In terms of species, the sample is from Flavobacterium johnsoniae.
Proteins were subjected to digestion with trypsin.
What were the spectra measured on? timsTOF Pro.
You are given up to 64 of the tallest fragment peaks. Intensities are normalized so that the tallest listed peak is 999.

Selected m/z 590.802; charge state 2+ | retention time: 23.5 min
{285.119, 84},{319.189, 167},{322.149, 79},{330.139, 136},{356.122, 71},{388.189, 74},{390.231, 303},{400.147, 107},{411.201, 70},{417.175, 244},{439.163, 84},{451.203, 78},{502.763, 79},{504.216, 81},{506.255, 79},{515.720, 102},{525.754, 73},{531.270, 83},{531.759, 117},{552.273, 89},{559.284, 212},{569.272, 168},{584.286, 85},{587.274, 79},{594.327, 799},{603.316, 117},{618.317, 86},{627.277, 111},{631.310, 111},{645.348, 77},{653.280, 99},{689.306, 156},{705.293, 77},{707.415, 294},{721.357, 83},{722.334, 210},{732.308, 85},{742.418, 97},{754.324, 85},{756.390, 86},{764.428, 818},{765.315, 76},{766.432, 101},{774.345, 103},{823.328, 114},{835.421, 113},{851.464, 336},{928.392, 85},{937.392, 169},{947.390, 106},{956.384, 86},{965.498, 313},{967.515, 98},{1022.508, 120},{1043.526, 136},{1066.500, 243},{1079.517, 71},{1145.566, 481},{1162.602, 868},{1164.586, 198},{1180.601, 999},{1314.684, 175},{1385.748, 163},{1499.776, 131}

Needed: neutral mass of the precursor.
1179.589 Da, found by subtracting 1.00728 from the m/z and multiplying the difference by 2.

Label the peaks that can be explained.
330.139 = b4 | 390.231 = y4 | 400.147 = b5-NH3 | 417.175 = b5 | 502.763 = y11-H2O^2 | 531.270 = y12-H2O^2 | 531.759 = y12-NH3^2 | 559.284 = a7 | 569.272 = b7-H2O | 587.274 = b7 | 594.327 = y6 | 627.277 = b8-NH3 | 707.415 = y7 | 764.428 = y8 | 774.345 = b9-NH3 | 851.464 = y9 | 965.498 = y10 | 1022.508 = y11

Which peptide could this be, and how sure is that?
TGGNSGLGFATAK (0.99)

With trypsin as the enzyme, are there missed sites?
There are none.

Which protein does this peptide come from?
NAD(P)-dependent dehydrogenase, short-chain alcohol dehydrogenase family (SAMN05444388_12216, A0A1M5W1U9), residues 9 to 21 (shared; other genes: 1).

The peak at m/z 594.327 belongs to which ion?
At m/z 594.327: y6, corresponding to the last 6 residues (GFATAK), charge 1+.

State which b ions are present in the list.
b4, b5 and b7.